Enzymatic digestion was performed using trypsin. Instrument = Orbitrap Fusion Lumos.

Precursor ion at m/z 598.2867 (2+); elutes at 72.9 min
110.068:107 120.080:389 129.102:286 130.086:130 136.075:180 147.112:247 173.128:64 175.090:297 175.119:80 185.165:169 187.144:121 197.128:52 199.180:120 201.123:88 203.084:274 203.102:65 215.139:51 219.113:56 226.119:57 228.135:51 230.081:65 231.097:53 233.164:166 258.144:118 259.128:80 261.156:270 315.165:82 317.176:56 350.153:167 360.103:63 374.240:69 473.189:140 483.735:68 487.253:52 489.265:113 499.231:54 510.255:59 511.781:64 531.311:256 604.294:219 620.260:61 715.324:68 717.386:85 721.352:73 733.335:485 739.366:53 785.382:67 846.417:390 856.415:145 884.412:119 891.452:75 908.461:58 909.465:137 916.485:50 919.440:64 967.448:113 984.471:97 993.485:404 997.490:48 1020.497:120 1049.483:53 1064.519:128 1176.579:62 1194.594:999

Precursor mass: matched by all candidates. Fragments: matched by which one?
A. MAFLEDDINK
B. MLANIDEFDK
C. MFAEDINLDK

A, peptide MAFLEDDINK. Matched fragment ions of the b and y series: 11 for A, 2 for B and 6 for C.

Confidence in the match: very strong, 99%
Fragment ions:
y1	147.112
y2	261.156
y3	374.240
y4	489.265
y5	604.294
y6	733.335
y7	846.417
y8	993.485
y9	1064.519
b2	203.084
b3	350.153
y1-H2O	129.102
y1-NH3	130.086
y6-H2O	715.324
a2	175.090
internal AF	219.113
internal IN	228.135
internal EDD	360.103
internal LEDD	473.189
F immonium	120.080
Probable co-eluting peptide: LVQAFQFTDK, 2+, precursor 598.82. Ions: y4 510.255, y6 785.382, y7 856.415, y8 984.471